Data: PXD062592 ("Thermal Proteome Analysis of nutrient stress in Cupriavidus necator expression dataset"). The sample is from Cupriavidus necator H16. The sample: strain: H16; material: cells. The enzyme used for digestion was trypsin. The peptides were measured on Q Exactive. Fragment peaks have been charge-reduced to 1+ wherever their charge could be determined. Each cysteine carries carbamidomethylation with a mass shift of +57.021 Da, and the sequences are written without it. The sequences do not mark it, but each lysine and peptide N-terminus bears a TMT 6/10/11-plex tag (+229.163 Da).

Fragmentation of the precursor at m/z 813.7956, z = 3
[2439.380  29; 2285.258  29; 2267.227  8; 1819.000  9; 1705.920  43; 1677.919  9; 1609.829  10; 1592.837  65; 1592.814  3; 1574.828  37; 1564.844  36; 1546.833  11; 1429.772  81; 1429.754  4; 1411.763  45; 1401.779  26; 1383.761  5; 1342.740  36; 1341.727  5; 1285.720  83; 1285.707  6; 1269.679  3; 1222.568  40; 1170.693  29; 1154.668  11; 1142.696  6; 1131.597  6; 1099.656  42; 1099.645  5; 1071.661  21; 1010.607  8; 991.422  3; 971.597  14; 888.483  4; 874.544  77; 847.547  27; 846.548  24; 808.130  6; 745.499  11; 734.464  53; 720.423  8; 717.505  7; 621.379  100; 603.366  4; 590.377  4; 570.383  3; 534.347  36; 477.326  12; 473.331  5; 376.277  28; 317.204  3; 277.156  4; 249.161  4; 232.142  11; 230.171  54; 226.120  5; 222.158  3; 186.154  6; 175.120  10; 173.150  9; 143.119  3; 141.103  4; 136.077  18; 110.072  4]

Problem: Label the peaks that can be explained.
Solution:
  376.277 y1 +K
  477.326 y2 +T
  534.347 y3 +G
  621.379 y4 +S
  734.464 y5 +I
  847.547 y6 +L
  1010.607 y7 +Y
  1154.668 y9 +GS
  317.204 b1 +S
  745.499 b3 +KA
  874.544 b4 +E
  971.597 b5 +P
  1099.656 b6 +Q
  1170.693 b7 +A
  1285.720 b8 +D
  1342.740 b9 +G
  1429.772 b10 +S
  1592.837 b11 +Y
  1705.920 b12 +L
  1819.000 b13 +I
  603.366 y4-H2O
  1411.763 b10-H2O
  1574.828 b11-H2O
  717.505 a3
  846.548 a4
  1071.661 a6
  1142.696 a7
  1401.779 a10
  1564.844 a11
  1677.919 a12
  808.130 precursor-NH3+++
  2439.380 precursor
  226.120 int. PQ
  249.161 int. YL-CO
  277.156 int. YL
  136.077 immonium Y
  230.171 whole tag

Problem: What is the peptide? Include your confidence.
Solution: SKAEPQADGSYLISGTK
Match confidence: very strong

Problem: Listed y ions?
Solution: y1, y2, y3, y4, y5, y6, y7 and y9.

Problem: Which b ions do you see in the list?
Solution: b1, b3, b4, b5, b6, b7, b8, b9, b10, b11, b12 and b13.

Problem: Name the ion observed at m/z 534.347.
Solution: At m/z 534.347: y3, corresponding to the last 3 residues (GTK), charge 1+.

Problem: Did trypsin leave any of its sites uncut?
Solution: The count is 1, after K2.